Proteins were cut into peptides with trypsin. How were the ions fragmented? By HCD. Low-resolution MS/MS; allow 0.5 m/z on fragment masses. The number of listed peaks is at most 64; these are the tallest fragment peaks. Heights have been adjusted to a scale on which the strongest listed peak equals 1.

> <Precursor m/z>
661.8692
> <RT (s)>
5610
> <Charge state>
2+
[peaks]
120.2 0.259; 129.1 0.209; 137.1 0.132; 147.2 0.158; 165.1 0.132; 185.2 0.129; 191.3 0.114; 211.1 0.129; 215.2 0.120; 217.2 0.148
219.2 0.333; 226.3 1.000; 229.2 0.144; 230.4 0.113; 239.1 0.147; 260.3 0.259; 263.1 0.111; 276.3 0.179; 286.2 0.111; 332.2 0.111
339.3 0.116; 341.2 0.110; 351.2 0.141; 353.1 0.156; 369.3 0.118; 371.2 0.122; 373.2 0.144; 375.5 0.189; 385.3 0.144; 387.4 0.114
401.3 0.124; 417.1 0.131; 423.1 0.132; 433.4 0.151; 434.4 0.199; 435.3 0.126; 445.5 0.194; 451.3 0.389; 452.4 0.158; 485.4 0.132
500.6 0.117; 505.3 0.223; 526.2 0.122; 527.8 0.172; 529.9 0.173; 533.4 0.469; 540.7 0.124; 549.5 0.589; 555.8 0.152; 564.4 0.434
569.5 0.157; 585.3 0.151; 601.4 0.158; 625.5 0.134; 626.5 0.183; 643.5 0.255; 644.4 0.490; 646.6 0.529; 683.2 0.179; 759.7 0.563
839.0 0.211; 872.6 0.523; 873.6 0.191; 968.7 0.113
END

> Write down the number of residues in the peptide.
It has 12 residues.

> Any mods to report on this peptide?
Yes, list cyclisation to pyroglutamate on the N-terminus.

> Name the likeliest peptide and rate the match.
(pyro)-QNPQLILGTDLK
Confidence: 0.99

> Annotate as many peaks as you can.
y1	147.2
y2	260.3
y3	375.5
y5	533.4
y6	646.6
y7	759.7
y8	872.6
y10^2	549.5
b2	226.3
b4	451.3
b5	564.4
y1-18	129.1
b4-18	433.4
b4-17	434.4
b4 iso1	452.4
y8 iso1	873.6

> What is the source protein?
Iron ABC transporter, periplasmic substrate-binding protein, putative (DR_2588, Q9RRA6), residues 270 to 281.

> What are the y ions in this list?
y1, y2, y3, y5, y6, y7, y8 and y10.

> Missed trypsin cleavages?
Zero missed sites.

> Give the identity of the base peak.
Ion b2 is the peak at m/z 226.3: the first 2 residues (QN), charge 1+.